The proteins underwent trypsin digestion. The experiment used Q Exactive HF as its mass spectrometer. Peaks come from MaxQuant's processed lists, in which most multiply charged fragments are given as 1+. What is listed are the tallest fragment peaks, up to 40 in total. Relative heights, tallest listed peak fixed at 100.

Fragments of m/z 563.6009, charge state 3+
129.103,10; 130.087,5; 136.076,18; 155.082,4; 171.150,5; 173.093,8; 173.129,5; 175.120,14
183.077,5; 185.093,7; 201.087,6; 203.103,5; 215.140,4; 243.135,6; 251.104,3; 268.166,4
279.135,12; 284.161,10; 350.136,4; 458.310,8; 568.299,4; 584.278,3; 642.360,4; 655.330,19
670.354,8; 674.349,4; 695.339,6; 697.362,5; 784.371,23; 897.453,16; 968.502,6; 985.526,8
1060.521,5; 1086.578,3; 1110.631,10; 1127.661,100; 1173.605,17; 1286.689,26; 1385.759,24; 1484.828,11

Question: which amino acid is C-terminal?
R, that is, arginine.

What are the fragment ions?
175.12 (y1 +R), 568.30 (y5), 655.33 (y6 +S), 784.37 (y7 +E), 897.45 (y8 +L), 1060.52 (y9 +Y), 201.09 (b2 +EA), 183.08 (b2-H2O), 173.09 (a2), 350.14 (int(ADY)), 136.08 (immonium Y)

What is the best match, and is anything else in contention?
{"EAIEADYLESNAAHR": "99%"}

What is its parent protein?
Protein tyrosine phosphatase (SRIMR7_05760, A0ABY3YUE2), residues 183 to 197.